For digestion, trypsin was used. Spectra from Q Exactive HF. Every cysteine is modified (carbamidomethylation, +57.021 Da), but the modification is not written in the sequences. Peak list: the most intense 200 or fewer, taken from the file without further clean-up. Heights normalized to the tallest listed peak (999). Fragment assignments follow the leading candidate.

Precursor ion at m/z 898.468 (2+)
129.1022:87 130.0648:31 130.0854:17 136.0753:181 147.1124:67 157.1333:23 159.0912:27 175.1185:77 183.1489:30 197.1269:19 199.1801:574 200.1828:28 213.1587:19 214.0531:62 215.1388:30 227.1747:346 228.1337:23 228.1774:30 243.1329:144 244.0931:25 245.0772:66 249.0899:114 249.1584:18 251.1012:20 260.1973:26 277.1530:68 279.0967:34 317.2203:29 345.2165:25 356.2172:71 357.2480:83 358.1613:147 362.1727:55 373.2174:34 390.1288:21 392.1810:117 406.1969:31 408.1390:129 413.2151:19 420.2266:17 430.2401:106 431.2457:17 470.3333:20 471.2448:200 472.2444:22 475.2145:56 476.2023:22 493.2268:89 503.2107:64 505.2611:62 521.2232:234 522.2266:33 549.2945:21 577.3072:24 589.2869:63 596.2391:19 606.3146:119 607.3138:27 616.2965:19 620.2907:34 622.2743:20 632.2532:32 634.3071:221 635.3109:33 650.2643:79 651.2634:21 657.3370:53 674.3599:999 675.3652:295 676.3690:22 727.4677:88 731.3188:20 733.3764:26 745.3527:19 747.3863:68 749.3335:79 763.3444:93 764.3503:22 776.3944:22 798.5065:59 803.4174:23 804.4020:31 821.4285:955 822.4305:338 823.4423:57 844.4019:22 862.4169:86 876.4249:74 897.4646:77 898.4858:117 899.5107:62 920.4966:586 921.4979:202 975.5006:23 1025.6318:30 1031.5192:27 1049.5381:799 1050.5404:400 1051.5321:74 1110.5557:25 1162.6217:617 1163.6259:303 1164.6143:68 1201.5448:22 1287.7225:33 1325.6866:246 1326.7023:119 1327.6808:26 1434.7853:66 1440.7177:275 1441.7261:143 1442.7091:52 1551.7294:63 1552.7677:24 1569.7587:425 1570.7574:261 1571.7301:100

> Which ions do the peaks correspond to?
y1 (175.1185) | y3 (373.2174) | y4 (430.2401) | y5 (577.3072) | y6 (674.3599) | y7 (821.4285) | y8 (920.4966) | y9 (1049.5381) | y10 (1162.6217) | y11 (1325.6866) | y12 (1440.7177) | y13 (1569.7587) | b2 (227.1747) | b3 (356.2172) | b4 (471.2448) | b5 (634.3071) | b6 (747.3863) | b7 (876.4249) | b8 (975.5006) | y4-NH3 (413.2151) | y6-NH3 (657.3370) | y7-H2O (803.4174) | y7-NH3 (804.4020) | y9-H2O (1031.5192) | b5-H2O (616.2965) | a2 (199.1801) | a5 (606.3146) | internal IE-CO (215.1388) | internal IE (243.1329) | internal ED (245.0772) | internal YL-CO (249.1584) | internal DY-CO (251.1012) | internal YL (277.1530) | internal DY (279.0967) | internal IED (358.1613) | internal EDY-H2O (390.1288) | internal DYL (392.1810) | internal YLE (406.1969) | internal EDY (408.1390) | internal YLEV (505.2611) | internal IEDY (521.2232) | immonium Y (136.0753) | a2 isotope (200.1828) | b2 isotope (228.1774) | y4 isotope (431.2457) | b4 isotope (472.2444) | internal IEDY isotope (522.2266) | a5 isotope (607.3138) | b5 isotope (635.3109) | y6 isotope (675.3652) | y6 2nd isotope (676.3690) | y7 isotope (822.4305) | y8 isotope (921.4979) | y9 isotope (1050.5404) | y10 isotope (1163.6259) | y12 isotope (1441.7261) | y13 isotope (1570.7574)

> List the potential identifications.
IIEDYLEVFPFGPTR
ID confidence: very high, 99%

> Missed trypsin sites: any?
Missed sites: 0.

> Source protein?
Uncharacterized protein (100115743, A0A7M7LIW5), residues 94 to 108.

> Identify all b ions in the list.
b2, b3, b4, b5, b6, b7 and b8.

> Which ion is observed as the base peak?
The peak at m/z 674.3599 belongs to y6, i.e. the last 6 residues (PFGPTR), charge 1+.